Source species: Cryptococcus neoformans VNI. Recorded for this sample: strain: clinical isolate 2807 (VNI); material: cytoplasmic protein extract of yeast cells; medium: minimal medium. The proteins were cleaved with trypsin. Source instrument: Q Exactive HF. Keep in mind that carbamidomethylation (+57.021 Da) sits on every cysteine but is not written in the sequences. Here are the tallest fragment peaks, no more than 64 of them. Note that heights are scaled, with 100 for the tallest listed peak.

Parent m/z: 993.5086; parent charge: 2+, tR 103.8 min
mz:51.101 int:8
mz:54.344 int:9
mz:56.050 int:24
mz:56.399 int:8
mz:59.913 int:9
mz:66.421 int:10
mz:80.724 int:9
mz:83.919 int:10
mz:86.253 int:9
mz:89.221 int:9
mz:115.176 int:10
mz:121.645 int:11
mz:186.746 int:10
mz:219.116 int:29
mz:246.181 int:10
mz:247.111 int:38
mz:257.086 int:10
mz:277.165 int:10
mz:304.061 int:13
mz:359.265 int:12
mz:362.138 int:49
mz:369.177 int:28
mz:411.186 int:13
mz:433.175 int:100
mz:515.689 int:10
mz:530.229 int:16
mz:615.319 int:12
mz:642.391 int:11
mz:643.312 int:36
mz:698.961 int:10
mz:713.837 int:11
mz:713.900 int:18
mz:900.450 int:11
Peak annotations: 219.116 (a2), 246.181 (y2), 247.111 (b2), 359.265 (y3), 362.138 (b3), 369.177 (b4-CH4SO), 433.175 (b4), 530.229 (b5), 615.319 (y11-NH3++), 643.312 (b6)
Top candidate: M[+15.9949]VDAPIPDITQDTDVIVK
Estimated confidence: high, 90%
Elemental formula: C86H144N20O31S; Mass error: -0.0 ppm; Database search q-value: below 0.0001; Protein match: Uncharacterized protein (CNAG_06169, J9VYB5); Position in protein: 45-62; Stretches of unproven order: M1-V2, P7-V15, V17-K18